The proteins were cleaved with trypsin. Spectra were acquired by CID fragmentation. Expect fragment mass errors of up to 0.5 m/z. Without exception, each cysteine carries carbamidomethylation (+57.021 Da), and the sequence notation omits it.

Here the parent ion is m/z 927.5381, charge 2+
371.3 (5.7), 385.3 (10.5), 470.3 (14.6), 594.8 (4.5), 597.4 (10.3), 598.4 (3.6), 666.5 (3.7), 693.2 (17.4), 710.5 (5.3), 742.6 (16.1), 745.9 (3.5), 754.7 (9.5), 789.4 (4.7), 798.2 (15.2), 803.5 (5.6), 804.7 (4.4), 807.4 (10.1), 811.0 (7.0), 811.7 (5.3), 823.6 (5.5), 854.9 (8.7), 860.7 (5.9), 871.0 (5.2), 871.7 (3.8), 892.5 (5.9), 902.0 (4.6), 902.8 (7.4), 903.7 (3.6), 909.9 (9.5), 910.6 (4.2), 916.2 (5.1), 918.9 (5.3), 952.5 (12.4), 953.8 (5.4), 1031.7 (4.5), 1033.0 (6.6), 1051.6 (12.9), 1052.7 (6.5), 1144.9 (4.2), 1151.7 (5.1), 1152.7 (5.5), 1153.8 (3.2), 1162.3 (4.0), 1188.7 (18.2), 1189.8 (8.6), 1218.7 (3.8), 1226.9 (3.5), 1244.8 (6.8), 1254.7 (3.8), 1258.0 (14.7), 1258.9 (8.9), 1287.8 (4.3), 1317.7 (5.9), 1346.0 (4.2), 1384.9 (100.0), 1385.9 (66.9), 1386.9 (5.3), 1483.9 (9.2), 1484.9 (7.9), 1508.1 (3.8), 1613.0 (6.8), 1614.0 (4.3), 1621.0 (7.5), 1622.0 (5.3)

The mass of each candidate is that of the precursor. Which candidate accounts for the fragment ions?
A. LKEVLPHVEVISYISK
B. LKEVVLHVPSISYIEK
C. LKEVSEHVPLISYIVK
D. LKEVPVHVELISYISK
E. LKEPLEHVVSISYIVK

Option D: LKEVPVHVELISYISK. Matches (b and y ions) = 19 for A, 11 for B, 14 for C, 28 for D and 12 for E.

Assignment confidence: high, 99%
Fragment assignments: b_3+ 371.3 | b_4+ 470.3 | y_5+ 597.4 | y_5+ isotope 598.4 | b_6+ 666.5 | y_12++ 693.2 | y_6+ 710.5 | y_13++ 742.6 | b_13++ 754.7 | y_14-H2O++ 798.2 | b_7+ 803.5 | y_14++ 807.4 | y_7+ 823.6 | b_15++ 854.9 | y_15++ 871.0 | y_8+ 952.5 | b_9+ 1031.7 | y_9+ 1051.6 | y_9+ isotope 1052.7 | b_10+ 1144.9 | y_10+ 1188.7 | y_10+ isotope 1189.8 | b_11+ 1258.0 | b_11+ isotope 1258.9 | y_11+ 1287.8 | y_12+ 1384.9 | y_12+ isotope 1385.9 | y_13+ 1483.9 | y_13+ isotope 1484.9 | y_14+ 1613.0 | y_14+ isotope 1614.0 | b_14+ 1621.0 | b_14+ isotope 1622.0